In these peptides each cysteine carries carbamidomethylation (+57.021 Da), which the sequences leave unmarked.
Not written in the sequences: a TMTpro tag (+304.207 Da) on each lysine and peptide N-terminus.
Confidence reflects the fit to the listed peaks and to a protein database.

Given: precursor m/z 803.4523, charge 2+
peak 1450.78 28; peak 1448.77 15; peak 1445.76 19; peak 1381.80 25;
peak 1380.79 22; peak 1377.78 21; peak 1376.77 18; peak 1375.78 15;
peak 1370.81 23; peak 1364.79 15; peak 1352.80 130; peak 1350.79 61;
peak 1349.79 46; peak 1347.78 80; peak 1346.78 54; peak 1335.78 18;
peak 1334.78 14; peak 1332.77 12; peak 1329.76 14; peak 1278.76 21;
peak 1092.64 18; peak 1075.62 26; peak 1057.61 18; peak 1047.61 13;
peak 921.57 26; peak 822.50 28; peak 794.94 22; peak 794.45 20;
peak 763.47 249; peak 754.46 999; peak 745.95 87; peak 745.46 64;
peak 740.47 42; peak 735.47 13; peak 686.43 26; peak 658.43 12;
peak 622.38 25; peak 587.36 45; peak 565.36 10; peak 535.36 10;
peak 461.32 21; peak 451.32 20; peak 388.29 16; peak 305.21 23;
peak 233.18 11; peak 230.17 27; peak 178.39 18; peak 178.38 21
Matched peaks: 451.32 y1 +K; 565.36 y2 +N; 622.38 y3 +G; 735.47 y4 +L; 822.50 y5 +S; 921.57 y6 +V; 461.32 b1 +R; 1047.61 y8-H3PO4; 587.36 b3-H3PO4; 686.43 b4-H3PO4; 1057.61 b8-H3PO4; 754.46 p-H3PO4^2; 794.45 p-H2O^2; 794.94 p-NH3^2; 305.21 whole tag
Plausible peptides:
1. RGS[Phospho]VSLGNK 0.98
Chemical formula: C53[13C]14H119N16[15N]4O22P; Mass error: +0.2 ppm; Share of listed intensity explained: 51%; Cleavages seen: 7 of 8; Species: Mus musculus; Precursor neutral mass: 1604.890 Da; Order not fixed by the main ion series: G2-S3

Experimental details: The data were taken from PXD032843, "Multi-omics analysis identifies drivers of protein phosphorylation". Material from Mus musculus was analysed. Protein cleavage by Lys-C. Fragmentation method: HCD.